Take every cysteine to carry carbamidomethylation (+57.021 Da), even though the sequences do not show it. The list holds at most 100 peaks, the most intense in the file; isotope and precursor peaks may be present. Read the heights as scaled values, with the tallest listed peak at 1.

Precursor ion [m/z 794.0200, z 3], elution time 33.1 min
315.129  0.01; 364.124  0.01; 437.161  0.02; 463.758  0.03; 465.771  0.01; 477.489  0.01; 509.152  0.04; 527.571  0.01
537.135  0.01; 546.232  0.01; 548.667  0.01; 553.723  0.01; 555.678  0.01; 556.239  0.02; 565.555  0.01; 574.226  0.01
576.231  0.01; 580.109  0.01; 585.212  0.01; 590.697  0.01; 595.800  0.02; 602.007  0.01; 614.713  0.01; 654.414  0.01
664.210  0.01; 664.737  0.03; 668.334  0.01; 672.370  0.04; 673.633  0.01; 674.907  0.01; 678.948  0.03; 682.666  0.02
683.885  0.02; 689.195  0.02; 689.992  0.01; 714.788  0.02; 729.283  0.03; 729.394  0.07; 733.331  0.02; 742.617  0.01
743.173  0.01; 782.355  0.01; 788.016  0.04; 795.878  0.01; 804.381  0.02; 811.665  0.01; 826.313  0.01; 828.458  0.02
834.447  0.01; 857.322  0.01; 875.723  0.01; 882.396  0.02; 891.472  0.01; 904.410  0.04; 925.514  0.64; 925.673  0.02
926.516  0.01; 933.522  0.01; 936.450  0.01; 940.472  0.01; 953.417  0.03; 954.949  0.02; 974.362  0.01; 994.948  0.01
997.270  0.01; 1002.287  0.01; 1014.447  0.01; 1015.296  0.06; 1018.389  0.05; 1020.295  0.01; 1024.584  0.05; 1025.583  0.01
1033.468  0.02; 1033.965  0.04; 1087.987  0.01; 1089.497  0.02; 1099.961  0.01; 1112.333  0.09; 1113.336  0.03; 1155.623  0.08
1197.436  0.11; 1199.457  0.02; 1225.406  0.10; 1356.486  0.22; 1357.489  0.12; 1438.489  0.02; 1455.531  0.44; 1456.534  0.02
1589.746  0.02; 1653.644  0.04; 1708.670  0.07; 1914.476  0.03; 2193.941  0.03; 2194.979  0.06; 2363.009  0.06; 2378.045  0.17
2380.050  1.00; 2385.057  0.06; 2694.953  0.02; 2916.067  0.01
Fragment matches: 2380.050 p, 925.514 y9, 1455.531 b13, 1356.486 b12, 1357.489 b12 isotope, 1708.670 b16, 729.394 y7, 2194.979 y20, 1024.584 y10, 1033.965 y19^2+ isotope, 672.370 y6, 788.016 p-H2O^3+, 1456.534 b13 isotope, 828.458 y8, 1033.468 y19^2+, 1089.497 y20-NH3^2+, 1025.583 y10 isotope, 574.226 b5, 926.516 y9 isotope, 315.129 b3, 546.232 a5
Candidates:
* GQECVDTGNPIM(+15.99)VPVGPETLGR plus a calcium ion in place of two protons (+37.947 Da), site not determined, long shot, 20%
* GQECVDTGNP(+15.99)IMVPVGPETLGR and a calcium ion in place of two protons (+37.947 Da), position not fixed by the fragments, long shot, 20%
Neutral mass: 2379.038 Da

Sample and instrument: Species sampled: Phytophthora nicotianae. Conditions of this sample: material: zoospore flagella membrane fraction; time: zoospore stage; medium: V8 liquid medium, then 2% water agar for 7 days, zoospores released in water; extract: membrane-enriched (Mem-PER), SDS-PAGE gel band in-gel tryptic digest. Protease: trypsin. Run on timsTOF Pro.